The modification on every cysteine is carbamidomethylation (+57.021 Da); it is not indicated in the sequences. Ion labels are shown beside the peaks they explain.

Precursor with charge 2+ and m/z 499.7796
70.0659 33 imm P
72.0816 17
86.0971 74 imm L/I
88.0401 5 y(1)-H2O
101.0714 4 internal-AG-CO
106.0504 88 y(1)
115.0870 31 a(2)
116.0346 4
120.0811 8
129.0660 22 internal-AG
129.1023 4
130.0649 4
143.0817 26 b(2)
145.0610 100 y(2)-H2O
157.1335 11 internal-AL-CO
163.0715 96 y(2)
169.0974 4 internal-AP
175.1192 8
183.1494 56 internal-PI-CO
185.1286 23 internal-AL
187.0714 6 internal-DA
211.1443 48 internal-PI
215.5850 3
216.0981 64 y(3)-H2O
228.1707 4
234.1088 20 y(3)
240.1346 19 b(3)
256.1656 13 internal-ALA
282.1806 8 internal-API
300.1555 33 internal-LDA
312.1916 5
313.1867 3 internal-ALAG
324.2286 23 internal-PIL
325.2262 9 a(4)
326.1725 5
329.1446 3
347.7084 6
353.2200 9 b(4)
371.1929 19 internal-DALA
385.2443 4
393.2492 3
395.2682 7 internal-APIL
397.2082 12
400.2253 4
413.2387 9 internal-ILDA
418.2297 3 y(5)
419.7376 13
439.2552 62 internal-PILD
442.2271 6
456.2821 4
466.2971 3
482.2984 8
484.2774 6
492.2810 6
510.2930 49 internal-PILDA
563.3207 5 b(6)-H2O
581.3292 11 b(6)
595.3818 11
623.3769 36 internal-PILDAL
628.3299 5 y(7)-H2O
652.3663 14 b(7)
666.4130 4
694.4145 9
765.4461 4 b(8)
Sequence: AAPILDALAGS (firm, 99%)
PTMs: none; Formula: C44H75N11O15; Backbone bonds with an ion: 8 of 10; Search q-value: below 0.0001; Protein match: MarR-family transcriptional regulator (FRAAL0115, Q0RUE5); Organism: Frankia alni; Precursor neutral mass: 997.545 Da; Residues whose order the peaks leave open: L5-D6

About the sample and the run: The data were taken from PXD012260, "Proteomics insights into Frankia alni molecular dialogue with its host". organism=Frankia alni ACN14a. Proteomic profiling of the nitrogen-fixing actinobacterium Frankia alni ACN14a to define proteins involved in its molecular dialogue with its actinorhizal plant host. Sample conditions: strain: ACN14a. Digest: trypsin. The measurements were made on Q Exactive.